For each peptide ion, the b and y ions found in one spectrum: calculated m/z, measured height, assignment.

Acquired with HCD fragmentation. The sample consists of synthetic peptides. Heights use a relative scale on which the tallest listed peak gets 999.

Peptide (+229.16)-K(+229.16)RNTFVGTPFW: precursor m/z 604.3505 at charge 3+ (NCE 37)
1362.826 = 31 <b8+>
1261.778 = 21 <b7+>
1105.688 = 31 <b5+>
803.977 = 208 <b10++>
730.443 = 166 <b9++>
681.917 = 999 <b8++>
631.393 = 739 <b7++>
602.882 = 166 <b6++>
553.348 = 198 <b5++>
479.814 = 42 <b4++>
449.218 = 73 <y3+>
372.268 = 21 <b2++>
352.166 = 135 <y2+>
205.097 = 343 <y1+>

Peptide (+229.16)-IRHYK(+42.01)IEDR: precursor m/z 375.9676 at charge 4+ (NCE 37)
799.478 = 120 <b4+>
702.378 = 90 <y5+>
636.414 = 90 <b3+>
532.273 = 460 <y4+>
499.355 = 350 <b2+>
485.295 = 480 <b5++>
419.188 = 869 <y3+>
400.242 = 569 <b4++>
343.254 = 100 <b1+>
318.711 = 539 <b3++>
290.146 = 699 <y2+>
250.181 = 230 <b2++>
175.119 = 999 <y1+>

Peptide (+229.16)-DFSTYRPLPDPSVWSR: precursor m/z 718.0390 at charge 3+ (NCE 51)
843.409 = 130 <b5+>
731.383 = 840 <y6+>
711.367 = 145 <b10++>
680.345 = 348 <b4+>
634.331 = 130 <y5+>
605.327 = 72 <b8++>
579.298 = 550 <b3+>
548.785 = 29 <b7++>
547.299 = 58 <y4+>
500.258 = 72 <b6++>
492.266 = 420 <b2+>
448.230 = 101 <y3+>
345.197 = 999 <b1+>
262.151 = 174 <y2+>
175.119 = 782 <y1+>